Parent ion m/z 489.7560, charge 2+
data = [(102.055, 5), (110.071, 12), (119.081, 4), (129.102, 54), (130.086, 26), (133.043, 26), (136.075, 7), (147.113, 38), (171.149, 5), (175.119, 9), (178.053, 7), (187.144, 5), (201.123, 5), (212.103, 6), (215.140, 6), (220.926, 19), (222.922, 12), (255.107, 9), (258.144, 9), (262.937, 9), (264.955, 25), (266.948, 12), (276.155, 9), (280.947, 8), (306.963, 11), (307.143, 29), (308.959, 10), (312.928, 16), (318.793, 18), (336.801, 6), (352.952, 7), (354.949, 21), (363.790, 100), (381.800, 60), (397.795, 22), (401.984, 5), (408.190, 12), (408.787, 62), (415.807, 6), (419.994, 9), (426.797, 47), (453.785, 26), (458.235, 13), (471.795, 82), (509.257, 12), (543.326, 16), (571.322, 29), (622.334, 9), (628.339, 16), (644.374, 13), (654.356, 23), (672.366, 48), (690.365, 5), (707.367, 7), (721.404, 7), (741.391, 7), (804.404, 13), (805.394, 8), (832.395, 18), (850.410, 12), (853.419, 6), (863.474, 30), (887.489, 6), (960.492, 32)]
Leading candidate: DRVSITC[Carbamidomethyl]K (confident)
Chemical formula: C39H71N13O14S
Calculated mass: 977.4964 Da
Intensity explained: 33%
Backbone bonds with an ion: 6 of 7
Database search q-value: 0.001
Termini: one end was not made by the enzyme
Annotated peaks:
  147.113 y1
  307.143 y2
  408.190 y3
  707.367 y6
  863.474 y7
  458.235 b4
  571.322 b5
  672.366 b6
  832.395 b7
  129.102 y1-H2O
  130.086 y1-NH3
  255.107 b2-NH3
  654.356 b6-H2O
  543.326 a5
  644.374 a6
  804.404 a7
  133.043 imm C(cam)

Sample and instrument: The sample analysed here came from Mus musculus. Sample conditions: material: testis; genotype: wild type; treatment: anti-DNALI1 immunoprecipitation; extract: anti-DNALI1 immunoprecipitate; method: Orbitrap Fusion HCD DDA. enzyme=trypsin. The peak lists were processed by MaxQuant, which moves fragments of known charge to their 1+ m/z.